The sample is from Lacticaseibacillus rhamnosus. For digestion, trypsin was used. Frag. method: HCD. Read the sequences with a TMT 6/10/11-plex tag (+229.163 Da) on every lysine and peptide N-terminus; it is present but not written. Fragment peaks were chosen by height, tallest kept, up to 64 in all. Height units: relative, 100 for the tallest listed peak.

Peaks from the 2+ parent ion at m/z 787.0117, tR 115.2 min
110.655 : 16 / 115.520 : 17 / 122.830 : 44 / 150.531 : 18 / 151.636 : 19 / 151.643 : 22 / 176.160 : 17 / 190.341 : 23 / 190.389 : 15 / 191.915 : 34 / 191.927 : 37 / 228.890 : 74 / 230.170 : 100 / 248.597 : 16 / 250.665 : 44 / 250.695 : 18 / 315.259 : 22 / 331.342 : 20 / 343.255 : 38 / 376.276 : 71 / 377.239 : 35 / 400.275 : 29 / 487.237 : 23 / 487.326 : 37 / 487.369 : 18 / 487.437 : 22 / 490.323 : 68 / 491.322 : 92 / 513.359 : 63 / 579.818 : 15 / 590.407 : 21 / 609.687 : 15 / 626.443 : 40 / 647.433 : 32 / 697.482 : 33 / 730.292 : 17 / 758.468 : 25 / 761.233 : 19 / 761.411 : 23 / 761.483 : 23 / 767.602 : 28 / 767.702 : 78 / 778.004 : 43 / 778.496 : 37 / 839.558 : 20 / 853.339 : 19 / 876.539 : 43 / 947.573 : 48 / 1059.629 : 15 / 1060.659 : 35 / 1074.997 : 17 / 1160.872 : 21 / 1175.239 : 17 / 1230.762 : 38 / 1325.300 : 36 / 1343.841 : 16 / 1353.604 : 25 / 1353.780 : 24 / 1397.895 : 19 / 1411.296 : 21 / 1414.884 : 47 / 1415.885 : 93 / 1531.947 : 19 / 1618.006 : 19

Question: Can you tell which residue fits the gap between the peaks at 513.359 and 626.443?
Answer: Here the gap is 113.084, a match for leucine or isoleucine (L/I) with its residue mass of 113.084.

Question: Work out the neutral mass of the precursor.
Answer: 1572.009 Da, where the mass equals 2 times (m/z − 1.00728).

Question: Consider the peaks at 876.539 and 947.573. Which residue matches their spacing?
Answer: The spacing comes out at 71.034. That corresponds to alanine (A), residue mass 71.037.

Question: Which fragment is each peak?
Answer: 376.28 y1, 590.41 y3, 647.43 y4, 876.54 y6, 947.57 y7, 1060.66 y8, 1230.76 y10, 343.26 b1, 400.28 b2, 513.36 b3, 626.44 b4, 697.48 b5, 758.47 y5-NH3, 315.26 a1, 778.00 p-H2O 2+, 778.50 p-NH3 2+, 230.17 cleaved tag

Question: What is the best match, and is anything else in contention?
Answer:
* IGLIATQGTIK (secure)